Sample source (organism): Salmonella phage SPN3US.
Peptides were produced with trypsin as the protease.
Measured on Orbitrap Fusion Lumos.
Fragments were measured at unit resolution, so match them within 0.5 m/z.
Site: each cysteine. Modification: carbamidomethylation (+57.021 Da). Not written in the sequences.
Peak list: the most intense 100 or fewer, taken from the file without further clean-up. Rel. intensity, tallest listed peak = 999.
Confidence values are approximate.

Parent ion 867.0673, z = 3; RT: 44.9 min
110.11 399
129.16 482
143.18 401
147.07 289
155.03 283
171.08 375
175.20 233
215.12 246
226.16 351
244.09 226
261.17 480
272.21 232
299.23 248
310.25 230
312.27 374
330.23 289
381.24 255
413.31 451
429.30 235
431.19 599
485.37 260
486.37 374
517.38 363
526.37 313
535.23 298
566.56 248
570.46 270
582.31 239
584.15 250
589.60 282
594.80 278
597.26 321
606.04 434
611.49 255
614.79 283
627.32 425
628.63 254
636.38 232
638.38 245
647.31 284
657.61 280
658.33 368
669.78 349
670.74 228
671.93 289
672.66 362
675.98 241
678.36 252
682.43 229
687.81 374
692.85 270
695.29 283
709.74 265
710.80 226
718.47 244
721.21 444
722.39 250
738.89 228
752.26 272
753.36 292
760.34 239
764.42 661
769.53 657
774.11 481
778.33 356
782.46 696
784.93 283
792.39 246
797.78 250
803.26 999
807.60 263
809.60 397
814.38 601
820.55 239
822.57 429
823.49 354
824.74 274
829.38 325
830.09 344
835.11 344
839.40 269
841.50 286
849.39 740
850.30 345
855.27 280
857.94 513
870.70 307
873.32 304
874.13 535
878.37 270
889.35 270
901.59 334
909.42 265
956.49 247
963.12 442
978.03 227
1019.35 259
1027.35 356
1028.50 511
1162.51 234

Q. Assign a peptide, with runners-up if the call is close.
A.
#1 [Acetyl]-ATDTLTHATAHAHEHGHHDAGQNK [confident]

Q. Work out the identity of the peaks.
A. [(110.11, "imm(H)"), (129.16, "y1-H2O"), (147.07, "y1"), (215.12, "b2"), (244.09, "y2-NH3"), (261.17, "y2"), (330.23, "b3"), (429.30, "y4-NH3"), (431.19, "b4"), (517.38, "y5"), (769.53, "y7"), (782.46, "b7"), (874.13, "y16²⁺"), (889.35, "y8-NH3"), (909.42, "y17²⁺"), (978.03, "y18²⁺"), (1028.50, "y19²⁺"), (1162.51, "b11")]

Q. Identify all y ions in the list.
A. y1, y2, y5, y7, y16, y17, y18 and y19.

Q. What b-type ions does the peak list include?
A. b2, b3, b4, b7 and b11.

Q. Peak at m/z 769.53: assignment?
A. The peak at m/z 769.53 belongs to y7, i.e. the last 7 residues (HDAGQNK), charge 1+.